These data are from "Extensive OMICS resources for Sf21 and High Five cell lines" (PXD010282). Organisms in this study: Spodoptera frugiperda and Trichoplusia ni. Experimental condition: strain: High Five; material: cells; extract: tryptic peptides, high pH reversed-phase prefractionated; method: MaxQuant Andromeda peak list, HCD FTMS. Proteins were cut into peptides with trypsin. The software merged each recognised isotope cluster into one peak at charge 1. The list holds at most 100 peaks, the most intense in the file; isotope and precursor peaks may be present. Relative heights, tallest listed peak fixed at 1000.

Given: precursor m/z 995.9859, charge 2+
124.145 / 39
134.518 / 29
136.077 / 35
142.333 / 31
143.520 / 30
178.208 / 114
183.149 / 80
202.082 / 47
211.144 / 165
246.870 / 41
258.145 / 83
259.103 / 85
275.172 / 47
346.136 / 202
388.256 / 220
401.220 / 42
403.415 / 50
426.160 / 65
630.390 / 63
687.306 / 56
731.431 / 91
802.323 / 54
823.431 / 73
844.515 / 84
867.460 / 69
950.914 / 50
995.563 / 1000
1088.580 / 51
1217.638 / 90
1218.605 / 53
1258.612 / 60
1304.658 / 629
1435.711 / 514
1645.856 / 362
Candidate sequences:
  SGNSPLMSEEDLTEILQK - 0.99
Mods: none
Calculated monoisotopic mass: 1989.9565 Da
Precursor mass error: +0.4 ppm
Bonds covered: 11 of 17
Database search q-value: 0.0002
Identified fragments: 183.149 internal PL-CO, 202.082 internal NS, 211.144 internal PL, 258.145 y2-NH3, 259.103 b3, 275.172 y2, 346.136 b4, 388.256 y3, 426.160 b5-NH3, 630.390 y5, 687.306 b7, 731.431 y6, 823.431 y14²⁺, 844.515 y7, 1088.580 y9, 1217.638 y10, 1304.658 y11, 1435.711 y12, 1645.856 y14